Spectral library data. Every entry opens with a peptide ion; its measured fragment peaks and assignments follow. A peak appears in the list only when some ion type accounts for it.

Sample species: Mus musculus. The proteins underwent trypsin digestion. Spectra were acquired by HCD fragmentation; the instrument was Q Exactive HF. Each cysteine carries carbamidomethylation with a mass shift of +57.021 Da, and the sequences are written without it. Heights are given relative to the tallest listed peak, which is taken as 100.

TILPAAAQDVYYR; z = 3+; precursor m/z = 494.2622
136.0752 48 imm. Y
141.1017 22 PA-CO internal
158.0919 10 y1-NH3
169.0965 37 PA internal
175.1184 41 y1
183.1483 9 LP-CO internal
187.1434 100 a2
200.1018 2 AQ internal
211.1436 11 LP internal
215.1382 42 b2
240.1330 43 PAA internal
244.0923 8 QD internal
263.1364 2 VY internal
282.1799 10 LPA internal
311.1707 14 PAAA internal
315.1290 3 AQD internal
321.1546 14 y2-NH3
328.2213 5 b3
338.1814 18 y2
353.2169 5 LPAA internal
413.1945 5 y6-H2O^2
484.2177 5 y3-NH3
501.2433 45 y3
549.3396 5 b6-H2O
554.2551 10 PAAAQD internal
567.3488 9 b6
600.3133 43 y4
715.3386 45 y5
826.3639 13 y6-NH3
843.3958 15 y6
914.4315 10 y7
985.4713 13 y8
1056.5087 12 y9
Confidence in the match: 0.99

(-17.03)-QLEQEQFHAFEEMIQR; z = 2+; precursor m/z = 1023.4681
175.1185 34 y1
197.1276 10 a2
209.1024 6 HA internal
225.1221 16 b2
240.0973 22 EQ-H2O internal
258.1074 53 EQ internal
285.1334 5 FH internal
286.1506 11 y2-NH3
303.1768 16 y2
326.1698 5 a3
354.1653 26 b3
356.1698 6 FHA internal
368.1569 5 QEQ-H2O internal
369.1386 12 EQE-H2O internal
371.1914 19 LEQ internal
386.1669 13 QEQ internal
387.1487 9 EQE internal
416.2606 13 y3
454.2273 4 a4
482.2231 35 b4
547.2999 26 y4
580.7786 17 y9^2
593.2560 6 b5-H2O
594.2455 5 b5-NH3
611.2642 49 b5
654.3139 5 y10^2
676.3428 28 y5
709.3352 6 y11-H2O^2
709.8282 8 y11-NH3^2
718.3422 5 y11^2
739.3192 12 b6
782.8641 5 y12^2
805.3864 30 y6
838.3740 7 y13-NH3^2
886.3906 14 b7
952.4518 66 y7
1014.9589 21 precursor-NH3^2
1094.4875 18 b9
1143.5176 4 y9-NH3
1160.5485 100 y9
1241.5665 8 b10
1307.6158 51 y10
1370.5979 8 b11
1435.6868 20 y11
1499.6467 9 b12
1564.7024 11 y12
1630.6685 7 b13
Confidence in the match: 0.99

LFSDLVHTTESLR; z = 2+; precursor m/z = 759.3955
120.0805 96 imm. F
175.1181 31 y1
201.1214 7 SL internal
233.1639 45 a2
261.1583 28 b2
316.1483 24 SDL internal
348.1902 6 b3
350.1316 11 FSD internal
422.2155 11 y7^2
463.2180 23 b4
605.3245 21 y5
702.8594 10 y12^2
706.3691 45 y6
825.4162 7 y7-H2O
843.4312 100 y7
942.5009 43 y8
1055.5673 6 y9
1257.6298 35 y11
Confidence in the match: 0.99

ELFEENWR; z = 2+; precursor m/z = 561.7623
120.0807 100 imm. F
158.0924 8 y1-NH3
159.0908 14 imm. W
175.1185 37 y1
215.1388 40 a2
225.1227 8 b2-H2O
243.1322 12 b2
475.2436 10 y3
604.2841 26 y4
715.3139 6 y5-H2O
733.3238 27 y5
880.3901 33 y6
Confidence in the match: 0.99